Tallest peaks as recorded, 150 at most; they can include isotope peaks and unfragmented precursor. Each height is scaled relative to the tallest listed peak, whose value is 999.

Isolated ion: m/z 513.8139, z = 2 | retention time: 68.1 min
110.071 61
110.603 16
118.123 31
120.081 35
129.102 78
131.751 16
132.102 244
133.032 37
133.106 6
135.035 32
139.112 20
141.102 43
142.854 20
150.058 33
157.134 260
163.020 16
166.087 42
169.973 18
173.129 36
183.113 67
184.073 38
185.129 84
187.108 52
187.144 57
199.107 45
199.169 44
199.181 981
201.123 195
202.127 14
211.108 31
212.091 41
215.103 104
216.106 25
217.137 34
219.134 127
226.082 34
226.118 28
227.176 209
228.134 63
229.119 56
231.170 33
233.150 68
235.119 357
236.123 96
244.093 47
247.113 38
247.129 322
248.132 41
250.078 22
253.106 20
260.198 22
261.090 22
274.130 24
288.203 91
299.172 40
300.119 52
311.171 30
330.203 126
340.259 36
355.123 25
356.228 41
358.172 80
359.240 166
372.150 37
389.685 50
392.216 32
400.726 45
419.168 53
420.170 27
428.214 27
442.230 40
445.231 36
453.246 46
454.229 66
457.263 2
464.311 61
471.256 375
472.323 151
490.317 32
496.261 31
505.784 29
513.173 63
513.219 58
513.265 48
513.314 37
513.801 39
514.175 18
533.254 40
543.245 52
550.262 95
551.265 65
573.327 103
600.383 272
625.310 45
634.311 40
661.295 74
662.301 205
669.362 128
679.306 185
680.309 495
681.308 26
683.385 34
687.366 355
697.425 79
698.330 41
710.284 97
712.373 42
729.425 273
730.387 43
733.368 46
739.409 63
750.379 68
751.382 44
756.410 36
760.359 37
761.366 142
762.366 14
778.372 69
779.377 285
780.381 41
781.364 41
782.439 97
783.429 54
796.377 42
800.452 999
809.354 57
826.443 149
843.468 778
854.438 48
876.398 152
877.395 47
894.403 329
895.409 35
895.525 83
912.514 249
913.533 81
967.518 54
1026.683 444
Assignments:
800.452  y7+
199.181  a2+
471.256  int INKD
687.366  y6+
132.102  y1+
227.176  b2+
669.362  y6-H2O+
330.203  y3+
573.327  y5+
782.439  y7-H2O+
895.525  b8+
913.533  y8+
358.172  int NKD
697.425  b6+
233.150  y2+
783.429  y7-NH3+
400.726  y7++
356.228  int INK
442.230  int KDPT
340.259  b3+
445.231  y4+
392.216  y7-NH3++
133.106  y1+ isotope
Candidate sequences:
1. LIINKDPTL (99%)
Modified residues: none
Molecular formula: C47H83N11O14
Theoretical neutral mass: 1025.6121 Da
Matched intensity: 31%
Protein match: Symplekin (SYMPK, Q92797)
Protein positions: 61-69
Neutral mass: 1025.613 Da
Order not shown by the fragments: none

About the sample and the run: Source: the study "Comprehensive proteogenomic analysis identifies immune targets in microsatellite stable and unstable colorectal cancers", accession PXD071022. Organism(s): Homo sapiens. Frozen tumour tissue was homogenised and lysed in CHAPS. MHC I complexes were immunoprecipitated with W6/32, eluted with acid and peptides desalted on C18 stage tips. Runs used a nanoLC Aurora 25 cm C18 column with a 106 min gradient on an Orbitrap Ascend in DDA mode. Sample conditions: material: primary tumor tissue (rectum); clinical group: rectum adenocarcinoma; extract: HLA class I peptides (W6/32 immunoprecipitation). The experiment did not involve protease digestion of the sample. Mass spectrometer: Orbitrap Ascend.